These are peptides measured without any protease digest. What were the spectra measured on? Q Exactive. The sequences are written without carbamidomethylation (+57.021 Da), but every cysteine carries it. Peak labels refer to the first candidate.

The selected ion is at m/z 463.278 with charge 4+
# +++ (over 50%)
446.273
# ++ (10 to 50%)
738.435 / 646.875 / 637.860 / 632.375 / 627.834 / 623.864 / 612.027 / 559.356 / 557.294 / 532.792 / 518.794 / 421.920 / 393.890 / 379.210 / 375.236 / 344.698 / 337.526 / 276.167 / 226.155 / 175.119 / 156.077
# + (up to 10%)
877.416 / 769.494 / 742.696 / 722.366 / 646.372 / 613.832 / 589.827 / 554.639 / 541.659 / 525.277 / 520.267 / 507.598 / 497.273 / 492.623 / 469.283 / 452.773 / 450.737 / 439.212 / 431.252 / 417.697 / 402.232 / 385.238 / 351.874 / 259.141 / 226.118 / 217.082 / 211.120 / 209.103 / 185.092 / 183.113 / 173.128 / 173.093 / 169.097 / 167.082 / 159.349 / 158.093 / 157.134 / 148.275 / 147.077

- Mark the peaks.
  175.12: y1 +R; 276.17: y2 +T; 375.24: y3 +V; 446.27: y4 +A; 559.36: y5 +I; 769.49: y7 +PI; 379.21: b6(2+); 337.53: b8(3+) +PR; 589.83: b10(2+) +AP; 646.37: b11(2+) +I; 431.25: b11(3+); 738.44: b13(2+) +IA; 492.62: b13(3+); 158.09: y1-NH3; 259.14: y2-NH3; 497.27: b8-NH3(2+); 532.79: b9-NH3(2+); 637.86: b11-NH3(2+); 183.11: a2; 169.10: int. AP

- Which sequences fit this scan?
  1. (pyro)-QVARYRPRAPIIAVTR	99%

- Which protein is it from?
  Pyruvate kinase PKM (Pkm, P52480, Mus musculus), residues 440 to 455.

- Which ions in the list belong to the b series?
  b6, b8, b10, b11 and b13.

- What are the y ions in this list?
  y1, y2, y3, y4, y5 and y7.